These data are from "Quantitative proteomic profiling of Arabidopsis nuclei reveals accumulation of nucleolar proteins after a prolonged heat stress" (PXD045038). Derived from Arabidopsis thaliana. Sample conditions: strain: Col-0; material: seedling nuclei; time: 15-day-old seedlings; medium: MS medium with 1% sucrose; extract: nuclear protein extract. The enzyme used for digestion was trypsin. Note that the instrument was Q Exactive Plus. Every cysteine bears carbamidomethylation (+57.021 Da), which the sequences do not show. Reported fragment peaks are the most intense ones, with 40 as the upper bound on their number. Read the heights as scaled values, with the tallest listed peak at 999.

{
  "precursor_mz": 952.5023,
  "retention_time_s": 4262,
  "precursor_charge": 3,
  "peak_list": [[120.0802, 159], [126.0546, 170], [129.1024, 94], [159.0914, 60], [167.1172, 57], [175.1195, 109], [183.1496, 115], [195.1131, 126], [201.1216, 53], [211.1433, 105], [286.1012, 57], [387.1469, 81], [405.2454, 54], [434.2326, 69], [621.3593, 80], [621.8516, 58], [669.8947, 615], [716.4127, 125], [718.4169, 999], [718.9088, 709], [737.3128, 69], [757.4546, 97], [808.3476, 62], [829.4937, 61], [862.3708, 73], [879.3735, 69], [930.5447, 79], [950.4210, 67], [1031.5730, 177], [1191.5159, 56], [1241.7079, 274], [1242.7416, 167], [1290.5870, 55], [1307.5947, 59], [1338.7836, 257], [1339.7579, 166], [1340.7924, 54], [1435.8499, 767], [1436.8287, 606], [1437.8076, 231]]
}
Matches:
- DSTTANFAAANSGVIPPPITTLSNLINR (90%)
Modifications: none
Elemental formula: C124H203N35O42
Calculated monoisotopic mass: 2854.4825 Da
Matched intensity: 63%
Bonds covered: 13 of 27
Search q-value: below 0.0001
Observed mass: 2854.485 Da
Peak identities: y13(2+) at 718.4169, y13 at 1435.8499, y12(2+) at 669.8947, y11 at 1241.7079, y12 at 1338.7836, y9 at 1031.5730, imm(F) at 120.0802, int(PP) at 195.1131, y6 at 716.4127, int(IP-CO) at 183.1496, y1 at 175.1195, int(IP) at 211.1433, b4-H2O at 387.1469, y11(2+) at 621.3593, y8 at 930.5447, b9-NH3 at 862.3708, b9 at 879.3735, b7 at 737.3128, b10 at 950.4210, b8 at 808.3476, y7 at 829.4937, b14 at 1307.5947, int(PP-CO) at 167.1172, b3-H2O at 286.1012